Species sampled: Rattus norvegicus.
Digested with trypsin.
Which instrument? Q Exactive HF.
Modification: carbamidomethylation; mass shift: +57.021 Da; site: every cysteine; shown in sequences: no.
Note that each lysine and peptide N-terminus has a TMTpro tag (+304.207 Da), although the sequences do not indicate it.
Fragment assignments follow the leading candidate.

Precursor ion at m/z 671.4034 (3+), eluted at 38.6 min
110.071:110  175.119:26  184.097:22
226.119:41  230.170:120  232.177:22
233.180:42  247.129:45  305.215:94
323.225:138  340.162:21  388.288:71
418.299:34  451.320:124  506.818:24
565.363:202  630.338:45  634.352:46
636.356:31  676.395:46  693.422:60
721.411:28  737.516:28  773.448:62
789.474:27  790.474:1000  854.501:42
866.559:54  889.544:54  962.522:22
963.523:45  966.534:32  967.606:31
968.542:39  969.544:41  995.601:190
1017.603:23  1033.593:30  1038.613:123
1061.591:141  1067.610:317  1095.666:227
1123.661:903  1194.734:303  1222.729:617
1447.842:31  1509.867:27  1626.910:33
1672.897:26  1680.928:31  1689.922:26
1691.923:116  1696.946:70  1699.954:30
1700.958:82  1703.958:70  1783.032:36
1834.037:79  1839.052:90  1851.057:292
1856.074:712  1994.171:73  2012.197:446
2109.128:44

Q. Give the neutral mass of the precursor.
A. Neutral mass = 3 × (m/z − 1.00728) = 2011.188 Da.

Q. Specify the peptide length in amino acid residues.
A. Peptide length = 9 residues.

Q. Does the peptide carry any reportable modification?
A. The answer is no.

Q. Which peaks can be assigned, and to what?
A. 451.320 y1 +K, 565.363 y2 +N, 693.422 y3 +Q, 790.474 y4 +P, 889.544 y5 +V, 1017.603 y6 +Q, 737.516 b1 +K, 866.559 b2 +E, 995.601 b3 +E, 1123.661 b4 +Q, 1222.729 b5 +V, 1447.842 b7 +PQ, 676.395 y3-NH3, 773.448 y4-NH3, 967.606 a3, 1095.666 a4, 1194.734 a5, 2012.197 p, 226.119 internal PQ, 340.162 internal PQN, 305.215 tag ion

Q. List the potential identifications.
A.
1. KEEQVPQNK: 99%

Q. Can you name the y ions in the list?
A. y1, y2, y3, y4, y5 and y6.